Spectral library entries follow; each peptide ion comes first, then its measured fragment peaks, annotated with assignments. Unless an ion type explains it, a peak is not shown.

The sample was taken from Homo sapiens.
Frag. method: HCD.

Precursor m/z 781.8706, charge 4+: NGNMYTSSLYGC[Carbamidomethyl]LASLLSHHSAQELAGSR
997.495	1.00 y19²⁺
832.429	0.95 y16²⁺
1079.028	0.91 y20²⁺
796.908	0.72 y15²⁺
286.114	0.67 b3
918.466	0.43 y9
1055.518	0.39 y10
968.976	0.32 y18²⁺
888.976	0.32 y17²⁺
1135.563	0.26 y21²⁺
696.845	0.22 y13²⁺
753.393	0.22 y14²⁺
640.309	0.21 y12²⁺
417.153	0.19 b4
1179.089	0.18 y22²⁺
269.087	0.17 b3-NH3
1279.636	0.17 y12
719.686	0.16 y20³⁺
1222.606	0.15 y23²⁺
503.294	0.09 y5
258.109	0.09 internal-QE
760.396	0.09 y7
390.207	0.09 y4
Estimated confidence: 99%

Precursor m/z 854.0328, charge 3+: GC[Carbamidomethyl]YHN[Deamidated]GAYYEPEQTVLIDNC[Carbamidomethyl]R
564.217	1.00 y4
790.385	0.92 y6
677.301	0.88 y5
1216.431	0.80 b10
449.191	0.54 y3
136.075	0.46 Imm-Y
355.159	0.46 internal-PEQ
990.508	0.34 y8
889.458	0.31 y7
227.102	0.31 internal-EP
924.324	0.22 b8
827.309	0.20 b14-H2O²⁺
175.118	0.18 y1
672.827	0.18 y11²⁺
1087.382	0.16 b9
664.322	0.14 y11-NH3²⁺
199.107	0.14 internal-EP-CO
1344.642	0.11 y11
102.055	0.07 Imm-E
633.212	0.07 b5
550.774	0.07 y9-H2O²⁺
836.307	0.07 b14²⁺
518.181	0.06 b4
876.841	0.06 b15-H2O²⁺
1442.507	0.06 b12
201.123	0.05 internal-TV
173.128	0.05 internal-TV-CO
456.204	0.05 internal-PEQT
1118.556	0.04 y9
761.257	0.04 b7
Estimated confidence: 99%